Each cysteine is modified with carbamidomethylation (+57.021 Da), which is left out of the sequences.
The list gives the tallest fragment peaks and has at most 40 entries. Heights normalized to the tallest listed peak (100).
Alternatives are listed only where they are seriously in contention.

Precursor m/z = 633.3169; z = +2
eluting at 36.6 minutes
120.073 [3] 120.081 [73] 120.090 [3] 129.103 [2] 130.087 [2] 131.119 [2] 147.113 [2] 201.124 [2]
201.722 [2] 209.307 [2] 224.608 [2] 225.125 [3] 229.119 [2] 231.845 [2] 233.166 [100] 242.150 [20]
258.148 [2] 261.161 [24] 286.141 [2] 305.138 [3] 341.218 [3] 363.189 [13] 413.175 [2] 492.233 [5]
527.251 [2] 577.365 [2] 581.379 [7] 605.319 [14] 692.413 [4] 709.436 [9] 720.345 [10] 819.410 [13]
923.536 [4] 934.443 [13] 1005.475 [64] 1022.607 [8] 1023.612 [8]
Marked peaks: {"imm(F)": 120.081, "y1-H2O": 129.103, "y1-NH3": 130.087, "y1": 147.113, "int(DL-CO)": 201.124, "int(DL)": 229.119, "a2": 233.166, "y2-H2O": 258.148, "b2": 261.161, "int(ADV)": 286.141, "y3": 363.189, "y4": 492.233, "y5": 605.319, "y6": 720.345, "y7": 819.410, "y8": 934.443, "y9": 1005.475}
Match: FIADVDLESEK
ID confidence: 99%
Elemental formula: C56H88N12O21; Calculated monoisotopic mass: 1264.6187 Da; Precursor error: +0.4 ppm; Source protein: Sphingosine kinase 1 (SPHK1, Q9NYA1); Organism: Homo sapiens; Neutral mass: 1264.619 Da; Order not fixed by the main ion series: F1-I2, S9-E10

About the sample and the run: Species sampled: Homo sapiens. Dissociation method: HCD.